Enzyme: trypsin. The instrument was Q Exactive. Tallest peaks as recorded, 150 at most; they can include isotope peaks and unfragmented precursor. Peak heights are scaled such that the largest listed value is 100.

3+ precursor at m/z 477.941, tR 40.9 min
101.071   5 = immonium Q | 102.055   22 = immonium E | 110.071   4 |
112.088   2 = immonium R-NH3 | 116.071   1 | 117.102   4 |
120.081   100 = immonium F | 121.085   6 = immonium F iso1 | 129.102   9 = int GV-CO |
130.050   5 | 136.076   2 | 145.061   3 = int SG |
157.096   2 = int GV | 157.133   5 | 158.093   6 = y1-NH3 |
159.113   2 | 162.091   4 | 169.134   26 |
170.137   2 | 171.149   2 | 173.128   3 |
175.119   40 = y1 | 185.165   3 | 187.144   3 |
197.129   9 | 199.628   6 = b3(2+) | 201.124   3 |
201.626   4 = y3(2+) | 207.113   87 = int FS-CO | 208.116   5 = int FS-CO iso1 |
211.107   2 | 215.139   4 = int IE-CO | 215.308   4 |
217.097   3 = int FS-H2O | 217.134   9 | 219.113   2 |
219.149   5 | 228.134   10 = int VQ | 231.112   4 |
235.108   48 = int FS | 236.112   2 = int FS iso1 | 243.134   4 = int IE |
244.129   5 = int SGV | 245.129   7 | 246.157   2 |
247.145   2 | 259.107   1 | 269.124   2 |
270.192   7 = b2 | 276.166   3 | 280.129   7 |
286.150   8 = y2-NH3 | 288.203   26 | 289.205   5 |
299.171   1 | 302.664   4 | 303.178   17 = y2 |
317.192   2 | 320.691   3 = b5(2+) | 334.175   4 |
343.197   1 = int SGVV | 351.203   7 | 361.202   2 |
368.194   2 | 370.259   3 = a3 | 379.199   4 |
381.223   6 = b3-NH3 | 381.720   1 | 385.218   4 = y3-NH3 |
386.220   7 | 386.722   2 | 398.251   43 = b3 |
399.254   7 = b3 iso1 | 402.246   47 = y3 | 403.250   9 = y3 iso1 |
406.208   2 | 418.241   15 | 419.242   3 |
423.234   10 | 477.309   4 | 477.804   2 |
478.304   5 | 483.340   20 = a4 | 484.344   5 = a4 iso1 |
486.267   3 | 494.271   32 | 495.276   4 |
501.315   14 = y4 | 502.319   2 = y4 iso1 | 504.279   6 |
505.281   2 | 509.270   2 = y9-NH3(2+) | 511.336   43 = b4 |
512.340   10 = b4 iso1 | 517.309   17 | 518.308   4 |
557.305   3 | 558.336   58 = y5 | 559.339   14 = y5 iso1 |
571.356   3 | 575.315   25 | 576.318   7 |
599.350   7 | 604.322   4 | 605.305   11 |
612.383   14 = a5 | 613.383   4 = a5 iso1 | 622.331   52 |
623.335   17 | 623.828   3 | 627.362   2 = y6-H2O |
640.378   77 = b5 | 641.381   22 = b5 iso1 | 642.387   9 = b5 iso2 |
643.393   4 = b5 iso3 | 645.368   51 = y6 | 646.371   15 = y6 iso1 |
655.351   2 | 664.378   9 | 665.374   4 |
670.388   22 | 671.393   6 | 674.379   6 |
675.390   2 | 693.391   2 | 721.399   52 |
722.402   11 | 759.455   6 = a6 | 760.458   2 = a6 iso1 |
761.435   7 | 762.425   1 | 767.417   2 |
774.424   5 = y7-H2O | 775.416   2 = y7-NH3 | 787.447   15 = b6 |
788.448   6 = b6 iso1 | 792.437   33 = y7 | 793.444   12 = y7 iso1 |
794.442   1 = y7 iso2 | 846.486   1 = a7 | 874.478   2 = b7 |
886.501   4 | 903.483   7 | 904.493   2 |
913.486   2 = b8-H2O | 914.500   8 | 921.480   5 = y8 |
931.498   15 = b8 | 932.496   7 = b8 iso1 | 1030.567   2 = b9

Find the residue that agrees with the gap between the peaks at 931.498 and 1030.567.
The difference is 99.069, which corresponds to valine (V), residue mass 99.068.

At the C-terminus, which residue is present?
Residue: arginine (R).

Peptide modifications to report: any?
None.

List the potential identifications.
1) RLQIEFSGVVQR (0.99)
Probable co-eluting peptide: LRESLAPFVTAAR (3+, m/z 477.61): y2 246.157, y3 317.192, y4 418.241, b4 486.267, y5 517.309, b5 599.350, y6 664.378, b6 670.388, y7 761.435